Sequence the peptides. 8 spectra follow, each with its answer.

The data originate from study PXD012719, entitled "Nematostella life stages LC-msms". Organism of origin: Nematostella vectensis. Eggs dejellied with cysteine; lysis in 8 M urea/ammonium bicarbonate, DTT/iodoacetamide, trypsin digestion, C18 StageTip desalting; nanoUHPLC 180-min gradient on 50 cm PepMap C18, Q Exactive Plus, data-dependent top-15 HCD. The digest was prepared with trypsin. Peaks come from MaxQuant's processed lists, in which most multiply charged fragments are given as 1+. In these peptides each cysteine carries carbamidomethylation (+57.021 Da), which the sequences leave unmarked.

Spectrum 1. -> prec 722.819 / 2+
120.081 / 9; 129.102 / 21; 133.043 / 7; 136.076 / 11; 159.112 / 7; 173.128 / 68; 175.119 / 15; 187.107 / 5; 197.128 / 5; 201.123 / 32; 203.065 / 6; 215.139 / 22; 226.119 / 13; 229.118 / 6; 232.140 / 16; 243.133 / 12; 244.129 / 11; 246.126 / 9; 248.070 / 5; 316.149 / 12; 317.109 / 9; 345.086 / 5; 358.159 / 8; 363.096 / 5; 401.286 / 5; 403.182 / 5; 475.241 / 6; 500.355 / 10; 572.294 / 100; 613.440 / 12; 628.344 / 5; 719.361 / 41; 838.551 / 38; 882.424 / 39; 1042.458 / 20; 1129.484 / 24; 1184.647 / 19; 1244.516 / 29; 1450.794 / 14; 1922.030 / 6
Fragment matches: 175.119 = y1 | 232.140 = y2 | 475.241 = y4 | 572.294 = y5 | 719.361 = y6 | 882.424 = y7 | 1042.458 = y8 | 1129.484 = y9 | 1244.516 = y10 | 201.123 = b2 | 316.149 = b3 | 403.182 = b4 | 173.128 = a2 | 203.065 = internal-DS | 229.118 = internal-LD | 248.070 = internal-SC | 345.086 = internal-DSC-H2O | 363.096 = internal-DSC | 120.081 = imm F | 133.043 = imm C(cam) | 136.076 = imm Y
Peptide: SLDSCYFPGWGR
Probability correct: 0.99
Modifications: only the fixed ones
Order not fixed by the main ion series: S1-L2, G9-W10

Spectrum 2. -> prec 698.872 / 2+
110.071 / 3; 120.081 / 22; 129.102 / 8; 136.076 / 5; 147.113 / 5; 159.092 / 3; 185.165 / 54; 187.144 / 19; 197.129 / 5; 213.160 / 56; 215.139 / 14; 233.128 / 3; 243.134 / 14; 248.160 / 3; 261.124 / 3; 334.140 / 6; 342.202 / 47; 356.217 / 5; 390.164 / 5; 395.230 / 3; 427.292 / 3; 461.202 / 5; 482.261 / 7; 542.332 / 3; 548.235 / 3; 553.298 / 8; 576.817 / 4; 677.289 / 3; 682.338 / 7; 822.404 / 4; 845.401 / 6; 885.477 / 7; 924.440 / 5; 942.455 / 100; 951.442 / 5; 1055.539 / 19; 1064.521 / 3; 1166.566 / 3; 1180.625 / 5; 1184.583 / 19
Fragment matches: 147.113 = y1 | 248.160 = y2 | 395.230 = y3 | 482.261 = y4 | 553.298 = y5 | 682.338 = y6 | 845.401 = y7 | 942.455 = y8 | 1055.539 = y9 | 1184.583 = y10 | 213.160 = b2 | 342.202 = b3 | 129.102 = y1-H2O | 924.440 = y8-H2O | 1166.566 = y10-H2O | 185.165 = a2 | 215.139 = internal-LE-CO | 233.128 = internal-PY-CO | 243.134 = internal-LE | 261.124 = internal-PY | 356.217 = internal-LEL | 390.164 = internal-PYE | 461.202 = internal-PYEA | 548.235 = internal-PYEAS | 120.081 = imm F | 136.076 = imm Y
Peptide: VLELPYEASFTK
Probability correct: 0.99
Modifications: none
Order not fixed by the main ion series: V1-L2

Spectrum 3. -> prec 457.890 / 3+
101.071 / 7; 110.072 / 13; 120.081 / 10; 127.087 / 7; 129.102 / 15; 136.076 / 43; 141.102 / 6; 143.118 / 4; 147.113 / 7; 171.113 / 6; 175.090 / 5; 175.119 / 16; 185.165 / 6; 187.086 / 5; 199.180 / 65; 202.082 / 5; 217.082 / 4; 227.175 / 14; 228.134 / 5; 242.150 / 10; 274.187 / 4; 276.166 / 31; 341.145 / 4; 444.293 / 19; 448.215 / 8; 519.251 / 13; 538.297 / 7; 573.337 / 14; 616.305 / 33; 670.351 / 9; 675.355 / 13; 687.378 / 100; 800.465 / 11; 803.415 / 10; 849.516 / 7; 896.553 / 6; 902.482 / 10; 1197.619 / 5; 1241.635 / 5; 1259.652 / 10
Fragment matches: 175.119 = y1 | 276.166 = y2 | 448.215 = y4 | 519.251 = y5 | 616.305 = y6 | 242.150 = b2 | 341.145 = internal-PAGD | 101.071 = imm Q | 136.076 = imm Y
Peptide: LQYSTYPAGDTR
Probability correct: 0.99
Modifications: none
Order not fixed by the main ion series: L1-Q2, Y3-Y6, G9-D10

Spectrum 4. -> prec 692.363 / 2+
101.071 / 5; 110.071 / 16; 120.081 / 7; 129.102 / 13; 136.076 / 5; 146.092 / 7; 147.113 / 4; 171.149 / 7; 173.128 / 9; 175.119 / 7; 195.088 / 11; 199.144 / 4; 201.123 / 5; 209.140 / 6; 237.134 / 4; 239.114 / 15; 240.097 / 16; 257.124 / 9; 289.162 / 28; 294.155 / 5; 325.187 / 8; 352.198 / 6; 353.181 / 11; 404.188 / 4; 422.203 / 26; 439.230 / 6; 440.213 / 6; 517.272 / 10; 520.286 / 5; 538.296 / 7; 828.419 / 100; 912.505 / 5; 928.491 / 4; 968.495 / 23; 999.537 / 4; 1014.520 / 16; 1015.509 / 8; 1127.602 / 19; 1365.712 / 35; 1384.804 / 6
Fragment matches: 175.119 = y1 | 289.162 = y2 | 404.188 = y3 | 517.272 = y4 | 828.419 = y7 | 1014.520 = y9 | 1127.602 = y10 | 257.124 = b2 | 239.114 = b2-H2O | 240.097 = b2-NH3 | 352.198 = b3-H2O | 353.181 = b3-NH3 | 439.230 = b4-H2O | 440.213 = b4-NH3 | 538.296 = b5-H2O | 101.071 = a1 | 173.128 = internal-IS-CO | 201.123 = internal-IS
Peptide: QQISVPVDIDNR
Probability correct: 0.99
Modifications: none
Order not fixed by the main ion series: S4-V5, P6-D8

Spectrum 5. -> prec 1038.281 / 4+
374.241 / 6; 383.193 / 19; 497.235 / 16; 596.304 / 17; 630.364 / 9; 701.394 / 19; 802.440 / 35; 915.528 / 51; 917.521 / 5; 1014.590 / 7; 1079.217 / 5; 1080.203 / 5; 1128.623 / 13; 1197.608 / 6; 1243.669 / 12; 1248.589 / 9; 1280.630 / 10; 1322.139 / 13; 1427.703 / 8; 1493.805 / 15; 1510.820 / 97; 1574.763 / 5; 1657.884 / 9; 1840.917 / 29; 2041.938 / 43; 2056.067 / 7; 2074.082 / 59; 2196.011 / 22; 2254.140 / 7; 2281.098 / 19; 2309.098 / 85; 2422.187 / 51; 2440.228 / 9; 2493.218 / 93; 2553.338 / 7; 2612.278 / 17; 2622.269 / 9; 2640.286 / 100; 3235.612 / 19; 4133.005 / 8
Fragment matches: 374.241 = y3 | 630.364 = y5 | 701.394 = y6 | 802.440 = y7 | 915.528 = y8 | 1014.590 = y9 | 1128.623 = y10 | 1243.669 = y11 | 1510.820 = y14 | 1657.884 = y15 | 1280.630 = b12 | 1427.703 = b13 | 1574.763 = b14 | 2041.938 = b19 | 2196.011 = b21 | 2309.098 = b22 | 2422.187 = b23 | 2493.218 = b24 | 2640.286 = b25 | 3235.612 = b31 | 1493.805 = y14-NH3 | 2622.269 = b25-H2O | 2281.098 = a22 | 2612.278 = a25 | 383.193 = internal-PGLD | 497.235 = internal-PGLDN | 596.304 = internal-PGLDNV
Peptide: VIDSGPNDHVFVFFSDHGAPGLIAFPGLDNVLTAQQLNK
Probability correct: 0.90
Modifications: none
Order not fixed by the main ion series: V1-V12, S15-A19, P20-G21, P26-L28, L37-K39

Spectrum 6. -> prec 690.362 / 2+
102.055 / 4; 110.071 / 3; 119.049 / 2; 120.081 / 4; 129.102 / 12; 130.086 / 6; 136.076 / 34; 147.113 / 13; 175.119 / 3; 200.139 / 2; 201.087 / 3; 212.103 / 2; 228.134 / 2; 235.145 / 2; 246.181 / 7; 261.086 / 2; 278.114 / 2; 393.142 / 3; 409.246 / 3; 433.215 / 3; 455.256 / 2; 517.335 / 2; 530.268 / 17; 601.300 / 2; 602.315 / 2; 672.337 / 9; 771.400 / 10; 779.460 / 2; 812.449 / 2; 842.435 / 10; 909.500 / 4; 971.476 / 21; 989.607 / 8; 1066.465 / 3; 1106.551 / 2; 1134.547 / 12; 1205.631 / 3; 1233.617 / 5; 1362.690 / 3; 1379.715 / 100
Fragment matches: 147.113 = y1 | 246.181 = y2 | 409.246 = y3 | 601.300 = b5 | 672.337 = b6 | 771.400 = b7 | 842.435 = b8 | 971.476 = b9 | 1134.547 = b10 | 1233.617 = b11 | 129.102 = y1-H2O | 130.086 = y1-NH3 | 1106.551 = a10 | 1379.715 = precursor | 201.087 = internal-EA | 102.055 = imm E | 136.076 = imm Y
Peptide: RDTVEAVAEYVK
Probability correct: 0.99
Modifications: none
Order not fixed by the main ion series: R1-E5

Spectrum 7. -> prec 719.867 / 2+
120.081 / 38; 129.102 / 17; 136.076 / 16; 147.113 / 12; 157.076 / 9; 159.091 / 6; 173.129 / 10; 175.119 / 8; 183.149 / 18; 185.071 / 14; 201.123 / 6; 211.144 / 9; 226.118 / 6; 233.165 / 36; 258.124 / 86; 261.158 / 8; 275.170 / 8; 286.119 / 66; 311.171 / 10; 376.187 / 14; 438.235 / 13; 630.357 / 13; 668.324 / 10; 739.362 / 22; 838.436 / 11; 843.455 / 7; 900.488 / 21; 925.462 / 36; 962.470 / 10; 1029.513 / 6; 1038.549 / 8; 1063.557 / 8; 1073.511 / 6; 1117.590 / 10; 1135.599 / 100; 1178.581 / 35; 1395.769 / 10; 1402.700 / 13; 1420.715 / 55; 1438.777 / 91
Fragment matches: 175.119 = y1 | 630.357 = y5 | 900.488 = y8 | 1063.557 = y9 | 1178.581 = y10 | 261.158 = b2 | 376.187 = b3 | 233.165 = a2 | 120.081 = imm F | 136.076 = imm Y
Peptide: FIDYGNVEVVQR
Probability correct: 0.99
Modifications: none
Order not fixed by the main ion series: F1-I2, G5-V7, E8-Q11

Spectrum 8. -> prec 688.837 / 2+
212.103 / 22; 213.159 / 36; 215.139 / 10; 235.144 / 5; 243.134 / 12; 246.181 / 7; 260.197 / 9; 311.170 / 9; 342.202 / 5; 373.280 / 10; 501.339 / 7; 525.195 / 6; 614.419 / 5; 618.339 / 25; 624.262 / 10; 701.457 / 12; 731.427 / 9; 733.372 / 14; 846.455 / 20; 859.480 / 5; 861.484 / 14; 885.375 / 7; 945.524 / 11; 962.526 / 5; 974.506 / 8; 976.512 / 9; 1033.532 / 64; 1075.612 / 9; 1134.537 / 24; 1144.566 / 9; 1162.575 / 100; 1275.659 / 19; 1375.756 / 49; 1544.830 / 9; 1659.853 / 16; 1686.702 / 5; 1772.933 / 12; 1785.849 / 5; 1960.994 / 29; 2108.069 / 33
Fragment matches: 618.339 = y5 | 731.427 = y6 | 859.480 = y7 | 974.506 = y8 | 1134.537 = y9 | 243.134 = b2 | 215.139 = a2
Peptide: IECDQIGCLLR
Probability correct: 0.90
Modifications: only the fixed ones
Order not fixed by the main ion series: I1-E2, G7-R11